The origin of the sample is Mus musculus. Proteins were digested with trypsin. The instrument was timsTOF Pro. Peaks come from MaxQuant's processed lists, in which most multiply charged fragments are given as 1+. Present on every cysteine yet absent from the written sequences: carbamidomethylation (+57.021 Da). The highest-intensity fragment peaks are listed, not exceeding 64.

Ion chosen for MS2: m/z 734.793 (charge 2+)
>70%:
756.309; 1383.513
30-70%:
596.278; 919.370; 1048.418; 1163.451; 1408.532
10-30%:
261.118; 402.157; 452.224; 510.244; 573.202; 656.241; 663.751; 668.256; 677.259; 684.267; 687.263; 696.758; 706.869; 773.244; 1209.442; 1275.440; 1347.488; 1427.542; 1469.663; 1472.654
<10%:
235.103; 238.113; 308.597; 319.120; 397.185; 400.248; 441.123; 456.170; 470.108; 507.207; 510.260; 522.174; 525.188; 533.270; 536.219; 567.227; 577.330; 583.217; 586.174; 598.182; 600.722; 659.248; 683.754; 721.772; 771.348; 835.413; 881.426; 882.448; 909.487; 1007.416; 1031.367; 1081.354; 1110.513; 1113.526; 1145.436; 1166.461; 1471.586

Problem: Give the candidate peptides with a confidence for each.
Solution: AAYDEYCSGYNR, 99%

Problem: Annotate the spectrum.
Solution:
452.224,y3
596.278,y5
663.751,y10++
756.309,y6
919.370,y7
1048.418,y8
1145.436,y9-H2O
1163.451,y9

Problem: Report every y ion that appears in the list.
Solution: y3, y5, y6, y7, y8, y9 and y10.

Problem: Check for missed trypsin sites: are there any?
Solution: Zero missed sites.

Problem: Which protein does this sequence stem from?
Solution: Periplakin (Ppl, Q9R269), residues 728 to 739.

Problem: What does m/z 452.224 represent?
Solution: The peak at m/z 452.224 belongs to y3, i.e. the last 3 residues (YNR), charge 1+.